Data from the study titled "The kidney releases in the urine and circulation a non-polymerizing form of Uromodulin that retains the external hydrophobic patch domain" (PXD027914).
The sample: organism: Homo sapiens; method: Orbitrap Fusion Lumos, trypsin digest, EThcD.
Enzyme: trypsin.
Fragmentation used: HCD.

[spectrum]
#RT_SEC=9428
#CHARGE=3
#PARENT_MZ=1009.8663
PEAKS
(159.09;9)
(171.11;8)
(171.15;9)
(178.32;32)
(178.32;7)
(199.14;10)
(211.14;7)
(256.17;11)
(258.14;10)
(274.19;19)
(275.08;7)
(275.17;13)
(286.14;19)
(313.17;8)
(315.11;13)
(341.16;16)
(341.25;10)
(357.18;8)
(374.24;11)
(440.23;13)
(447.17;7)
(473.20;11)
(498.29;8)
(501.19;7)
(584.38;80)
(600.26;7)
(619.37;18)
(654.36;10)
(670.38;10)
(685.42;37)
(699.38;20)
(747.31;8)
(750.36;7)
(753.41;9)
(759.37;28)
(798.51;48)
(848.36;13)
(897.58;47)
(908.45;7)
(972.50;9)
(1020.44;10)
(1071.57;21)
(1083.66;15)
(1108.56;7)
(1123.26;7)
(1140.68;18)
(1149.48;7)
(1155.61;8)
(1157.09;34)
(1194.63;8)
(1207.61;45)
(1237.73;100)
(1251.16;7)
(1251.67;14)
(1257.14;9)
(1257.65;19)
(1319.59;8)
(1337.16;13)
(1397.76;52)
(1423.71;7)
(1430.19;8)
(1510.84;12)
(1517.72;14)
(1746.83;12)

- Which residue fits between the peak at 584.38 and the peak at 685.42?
  The separation is 101.04, consistent with threonine (T) at residue mass 101.05.

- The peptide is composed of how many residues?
  28 residues long.

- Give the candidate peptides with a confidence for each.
    VVGLETATSNVTC(cam)NAIC(cam)PGWVLTPLVQK, probability 90%

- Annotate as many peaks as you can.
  [(275.17, "y2"), (374.24, "y3"), (584.38, "y5"), (685.42, "y6"), (798.51, "y7"), (897.58, "y8"), (1083.66, "y9"), (1140.68, "y10"), (1237.73, "y11"), (619.37, "y11++"), (1397.76, "y12"), (699.38, "y12++"), (1510.84, "y13"), (199.14, "b2"), (256.17, "b3"), (498.29, "b5"), (670.38, "b7"), (972.50, "b10"), (1071.57, "b11"), (1517.72, "b15"), (258.14, "y2-NH3"), (753.41, "b8-H2O"), (171.15, "a2"), (171.11, "internal GL"), (211.14, "internal PL"), (275.08, "internal C(cam)N"), (315.11, "internal C(cam)PG"), (341.16, "internal PGW"), (440.23, "internal PGWV"), (447.17, "internal TC(cam)NA"), (501.19, "internal C(cam)PGW"), (654.36, "internal PGWVLT"), (159.09, "Imm-W")]